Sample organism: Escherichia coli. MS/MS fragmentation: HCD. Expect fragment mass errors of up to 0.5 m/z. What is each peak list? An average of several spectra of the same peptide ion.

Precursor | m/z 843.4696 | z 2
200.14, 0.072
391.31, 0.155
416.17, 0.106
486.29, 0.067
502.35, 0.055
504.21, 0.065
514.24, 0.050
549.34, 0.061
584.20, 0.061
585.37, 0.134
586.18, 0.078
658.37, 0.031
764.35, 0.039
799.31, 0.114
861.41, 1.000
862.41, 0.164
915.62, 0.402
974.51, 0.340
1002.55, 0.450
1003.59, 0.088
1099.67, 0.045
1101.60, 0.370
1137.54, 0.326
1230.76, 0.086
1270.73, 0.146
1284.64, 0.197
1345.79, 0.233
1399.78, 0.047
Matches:
- INIDEVSPSLTVTVAK, good, 90%
PTMs: none; Formula: C74H128N18O26; Cleavages seen: 5 of 15; Source protein: Sensor histidine kinase HprS (hprS, P76339)
Fragment ions:
200.14, 0.072 none
391.31, 0.155 none
416.17, 0.106 none
486.29, 0.067 none
502.35, 0.055 none
504.21, 0.065 none
514.24, 0.050 none
549.34, 0.061 none
584.20, 0.061 none
585.37, 0.134 b(5)
586.18, 0.078 none
658.37, 0.031 none
764.35, 0.039 none
799.31, 0.114 none
861.41, 1.000 none
862.41, 0.164 none
915.62, 0.402 y(9)
974.51, 0.340 none
1002.55, 0.450 y(10)
1003.59, 0.088 y(10) iso1
1099.67, 0.045 none
1101.60, 0.370 y(11)
1137.54, 0.326 none
1230.76, 0.086 y(12)
1270.73, 0.146 none
1284.64, 0.197 none
1345.79, 0.233 y(13)
1399.78, 0.047 none